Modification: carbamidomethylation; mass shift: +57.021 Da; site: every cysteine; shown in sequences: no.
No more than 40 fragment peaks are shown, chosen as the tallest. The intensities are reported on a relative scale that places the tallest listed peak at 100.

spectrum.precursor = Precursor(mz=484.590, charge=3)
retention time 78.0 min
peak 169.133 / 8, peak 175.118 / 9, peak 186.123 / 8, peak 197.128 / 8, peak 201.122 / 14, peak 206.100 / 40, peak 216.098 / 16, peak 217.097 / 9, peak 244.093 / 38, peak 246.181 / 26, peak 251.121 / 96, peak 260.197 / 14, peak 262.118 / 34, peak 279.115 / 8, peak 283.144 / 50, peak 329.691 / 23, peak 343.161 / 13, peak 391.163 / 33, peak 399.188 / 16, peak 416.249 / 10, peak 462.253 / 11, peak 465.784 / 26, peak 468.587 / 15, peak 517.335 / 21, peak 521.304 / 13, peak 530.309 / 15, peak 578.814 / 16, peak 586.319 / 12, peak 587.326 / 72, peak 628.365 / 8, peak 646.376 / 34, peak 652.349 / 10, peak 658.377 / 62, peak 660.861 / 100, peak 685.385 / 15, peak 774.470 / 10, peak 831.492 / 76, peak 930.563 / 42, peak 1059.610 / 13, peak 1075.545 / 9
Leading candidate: MFNEVGKETGLVK, very high, 99%
Chemical formula: C64H106N16O20S
Theoretical neutral mass: 1450.7490 Da
Intensity explained: 70%
Source protein: Succinyl-CoA ligase alpha subunit (sucD1, O67729)
Measured neutral mass: 1450.748 Da
Peaks accounted for:
GK internal 186.123
NE-CO internal 216.098
NE internal 244.093
y2 246.181
a2 251.121
FN internal 262.118
b2 279.115
NEV internal 343.161
FNE internal 391.163
y8^2 416.249
y9^2 465.784
y5 517.335
y10-H2O^2 521.304
y10^2 530.309
y11-NH3^2 578.814
y11^2 587.326
y6-H2O 628.365
y6 646.376
y12-NH3^2 652.349
y12^2 660.861
y7 774.470
y8 831.492
y9 930.563
y10 1059.610

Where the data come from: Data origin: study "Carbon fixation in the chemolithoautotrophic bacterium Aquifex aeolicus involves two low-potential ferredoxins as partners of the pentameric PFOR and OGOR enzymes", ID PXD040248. Sample organism: Aquifex aeolicus. Sample conditions: strain: VF5; material: cells; medium: SME mineral medium with H2/CO2 and thiosulfate; time: late exponential phase; extract: soluble fraction. Cleaved with trypsin. Spectra from Q Exactive, fragmentation method HCD.